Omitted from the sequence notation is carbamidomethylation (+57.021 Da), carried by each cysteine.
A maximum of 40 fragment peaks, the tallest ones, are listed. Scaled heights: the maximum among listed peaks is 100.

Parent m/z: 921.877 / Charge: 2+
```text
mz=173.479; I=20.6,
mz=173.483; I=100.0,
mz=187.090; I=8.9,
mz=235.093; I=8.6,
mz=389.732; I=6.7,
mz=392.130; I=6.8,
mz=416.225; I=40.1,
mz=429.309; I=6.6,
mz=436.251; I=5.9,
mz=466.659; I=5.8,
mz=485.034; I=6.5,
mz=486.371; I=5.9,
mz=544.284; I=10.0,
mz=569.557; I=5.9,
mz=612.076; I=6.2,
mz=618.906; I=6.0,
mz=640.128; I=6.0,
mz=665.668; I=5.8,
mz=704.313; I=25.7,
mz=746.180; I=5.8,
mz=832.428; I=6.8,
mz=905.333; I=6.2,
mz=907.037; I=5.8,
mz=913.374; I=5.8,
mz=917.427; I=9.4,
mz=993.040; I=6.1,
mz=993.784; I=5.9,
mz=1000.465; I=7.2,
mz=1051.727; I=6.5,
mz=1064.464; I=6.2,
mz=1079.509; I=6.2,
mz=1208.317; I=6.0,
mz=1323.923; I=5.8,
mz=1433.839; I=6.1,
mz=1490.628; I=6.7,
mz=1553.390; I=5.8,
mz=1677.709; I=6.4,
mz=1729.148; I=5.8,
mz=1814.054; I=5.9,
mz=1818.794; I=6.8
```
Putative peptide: MMEQCVM(ox)NVCQPGSR
Assignment confidence: 0.90
Mods: oxidation on M7
Chemical formula: C70H119N23O25S5
Intensity explained: 27%
Bond coverage: 6 of 14
Source protein: fructose-bisphosphatase (CHLRE_12g510650v5, A8IKQ0)
Position in protein: 224-238
Stretches of unproven order: M1-E3, Q4-V6, N8-V9, P12-R15
Matched peaks: 235.09 = a2+, 392.13 = b3+, 416.23 = y4+, 544.28 = y5+, 704.31 = y6+, 917.43 = y8+, 1000.47 = y9-CH4SO+, 1064.46 = y9+

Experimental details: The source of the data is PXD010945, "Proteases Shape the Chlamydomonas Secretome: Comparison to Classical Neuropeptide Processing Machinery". Sample origin: Chlamydomonas reinhardtii. Recorded for this sample: material: soluble secretome of mating gametes; extract: SDS-PAGE gel slice, tryptic digest. Proteolysis: trypsin. Instrument: Orbitrap Fusion, HCD.